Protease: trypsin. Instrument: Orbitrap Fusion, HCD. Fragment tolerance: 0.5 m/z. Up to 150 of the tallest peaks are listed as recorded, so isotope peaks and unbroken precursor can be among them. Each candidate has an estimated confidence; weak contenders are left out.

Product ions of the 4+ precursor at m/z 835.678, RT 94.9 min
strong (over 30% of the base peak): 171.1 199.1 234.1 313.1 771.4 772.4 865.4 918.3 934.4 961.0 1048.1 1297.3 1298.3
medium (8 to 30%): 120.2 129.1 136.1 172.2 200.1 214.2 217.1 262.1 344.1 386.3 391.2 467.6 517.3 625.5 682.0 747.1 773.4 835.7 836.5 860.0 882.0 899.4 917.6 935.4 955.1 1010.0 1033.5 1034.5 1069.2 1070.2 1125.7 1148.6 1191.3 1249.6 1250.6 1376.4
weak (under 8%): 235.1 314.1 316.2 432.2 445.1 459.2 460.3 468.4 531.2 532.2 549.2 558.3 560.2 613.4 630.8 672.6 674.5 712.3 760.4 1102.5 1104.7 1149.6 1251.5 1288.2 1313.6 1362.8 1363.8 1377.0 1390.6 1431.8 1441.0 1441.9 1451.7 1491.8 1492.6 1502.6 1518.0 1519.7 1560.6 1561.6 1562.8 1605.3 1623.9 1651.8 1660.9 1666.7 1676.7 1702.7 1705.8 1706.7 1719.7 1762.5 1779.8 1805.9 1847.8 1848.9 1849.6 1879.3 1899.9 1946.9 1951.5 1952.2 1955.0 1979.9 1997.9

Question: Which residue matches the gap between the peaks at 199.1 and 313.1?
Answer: A gap of 114.0 fits asparagine (N), residue mass 114.0.

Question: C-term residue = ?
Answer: Lysine (K)

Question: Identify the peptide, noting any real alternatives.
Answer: VVNFEGTPDMIGKFVDVEITDVYPNSLRGK - near certain

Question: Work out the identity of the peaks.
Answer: y_5 at 560.2, y_6 at 674.5, y_7 at 771.4, y_7++ at 386.3, y_8 at 934.4, y_8++ at 467.6, y_9 at 1033.5, y_9++ at 517.3, y_10 at 1148.6, y_11 at 1249.6, y_11++ at 625.5, y_12 at 1362.8, y_12++ at 682.0, y_13 at 1491.8, y_15 at 1705.8, y_19++ at 1069.2, y_20++ at 1125.7, y_21++ at 1191.3, y_23++ at 1297.3, y_23+++ at 865.4, y_25++ at 1376.4, y_26+++ at 961.0, y_27+++ at 1010.0, y_28+++ at 1048.1, b_2 at 199.1, b_3 at 313.1, b_12++ at 630.8, b_17 at 1848.9, b_25++ at 1390.6, y_1-H2O at 129.1, y_23-H2O++ at 1288.2, y_26-H2O++ at 1431.8, a_2 at 171.1, a_4 at 432.2, imm(F) at 120.2, imm(Y) at 136.1, y_7 13C at 772.4, y_8 13C at 935.4, y_9 13C at 1034.5, y_10 13C at 1149.6, y_11 13C at 1250.6, y_12 13C at 1363.8, y_13 13C at 1492.6, y_15 13C at 1706.7

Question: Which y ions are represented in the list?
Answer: y5, y6, y7, y8, y9, y10, y11, y12, y13, y15, y19, y20, y21, y23, y25, y26, y27 and y28.